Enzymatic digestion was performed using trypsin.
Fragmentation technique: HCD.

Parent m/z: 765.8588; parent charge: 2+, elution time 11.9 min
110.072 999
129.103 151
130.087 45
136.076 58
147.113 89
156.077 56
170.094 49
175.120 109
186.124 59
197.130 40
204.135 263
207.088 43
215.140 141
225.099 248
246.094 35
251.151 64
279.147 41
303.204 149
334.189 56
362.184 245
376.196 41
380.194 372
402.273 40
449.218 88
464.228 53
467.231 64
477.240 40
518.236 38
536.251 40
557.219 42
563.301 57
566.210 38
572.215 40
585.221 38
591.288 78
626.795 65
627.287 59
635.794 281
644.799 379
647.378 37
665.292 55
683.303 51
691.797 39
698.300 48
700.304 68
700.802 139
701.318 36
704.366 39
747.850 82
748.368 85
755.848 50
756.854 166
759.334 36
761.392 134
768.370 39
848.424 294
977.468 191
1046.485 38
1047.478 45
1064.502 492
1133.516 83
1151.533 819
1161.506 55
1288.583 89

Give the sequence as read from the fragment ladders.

For the precursor at m/z 765.8588 in charge state 2+, the neutral mass is 1529.703 Da.

y ladder from the C-terminus, baseline water + proton = 19.018:
y1 175.120: +156.102 = R
y3 376.196: +201.076 = a gap that fits N + S (order open)
y4 477.240: +101.044 = T
y5 591.288: +114.048 = N
y6 704.366: +113.078 = L/I
y7 761.392: +57.026 = G
y8 848.424: +87.032 = S
y9 977.468: +129.044 = E
y10 1064.502: +87.034 = S
y11 1151.533: +87.031 = S
y12 1288.583: +137.050 = H
What is left from the last y ion to MH+: 242.13 = a gap that fits E + L/I, or K + N (order open)

b series, read from the N-terminus, starting from a proton (1.007):
b 380.194: +379.187 = an open gap
b 467.231: +87.037 = S
b 683.303: +216.072 = a gap that fits D + T, or E + S (order open)

That gives [242.13 Da]HSSESGLNT[201.076 Da]R; these steps do not settle the rest. I and L are not distinguished.

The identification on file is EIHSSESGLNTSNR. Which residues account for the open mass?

- EI: calculated 242.127, observed 242.13
- SN: calculated 201.075, observed 201.076
Whole peptide: calculated 1529.707 Da, measured 1529.703.

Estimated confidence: confident
Assigned peaks: imm(H) at 110.072, y1 at 175.120, int. HS-H2O at 207.088, a2 at 215.140, int. HS at 225.099, int. IH at 251.151, b3-H2O at 362.184, y3 at 376.196, b3 at 380.194, b4-H2O at 449.218, b4 at 467.231, y4 at 477.240, b5-H2O at 536.251, y5 at 591.288, y12-H2O 2+ at 635.794, y12 2+ at 644.799, b6-H2O at 665.292, b6 at 683.303, y6 at 704.366, precursor-H2O 2+ at 756.854, y7 at 761.392, y8 at 848.424, y9 at 977.468, y10-H2O at 1046.485, y10-NH3 at 1047.478, y10 at 1064.502, y11-H2O at 1133.516, y11 at 1151.533, y12 at 1288.583